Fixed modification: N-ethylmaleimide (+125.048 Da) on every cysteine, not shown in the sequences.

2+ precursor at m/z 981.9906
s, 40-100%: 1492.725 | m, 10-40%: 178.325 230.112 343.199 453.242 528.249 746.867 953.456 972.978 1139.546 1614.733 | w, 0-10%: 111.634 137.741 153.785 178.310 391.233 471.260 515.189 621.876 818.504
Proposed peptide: QTLQPQQSVSASTSEPFK
Chance of being right: 0.90
Mods: none
Elemental formula: C84H135N23O31
Precursor mass error: -1.4 ppm
Explained intensity: 72%
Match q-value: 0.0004
Residues the ladder does not order: Q1-T2, P5-Q7, S8-V9, S10-E15, P16-K18
Fragment assignments:
391.233 → y3
953.456 → y9
1139.546 → y11
1492.725 → y14
746.867 → y14^2
230.112 → b2
343.199 → b3
471.260 → b4
453.242 → b4-H2O
972.978 → p-H2O^2

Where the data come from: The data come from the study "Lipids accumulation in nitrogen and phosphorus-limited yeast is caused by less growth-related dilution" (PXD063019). The study covers Yarrowia lipolytica and Rhodotorula toruloides. The study tests whether lipid accumulation in nitrogen- or phosphorus-limited oleaginous yeasts comes from higher lipid biosynthetic flux or from less dilution by growth, using 13C-glucose tracing and quantitative proteomics in Rhodotorula toruloides and Yarrowia lipolytica. These runs are label-free, absolute-quantification proteomics of R. toruloides lysate spiked with the UPS2 standard and fractionated by reverse-phase HPLC. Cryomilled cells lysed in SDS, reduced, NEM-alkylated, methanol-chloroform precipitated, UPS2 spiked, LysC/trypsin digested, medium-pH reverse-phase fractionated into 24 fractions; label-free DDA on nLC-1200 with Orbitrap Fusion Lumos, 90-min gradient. The proteins had been digested by trypsin. These are HCD spectra.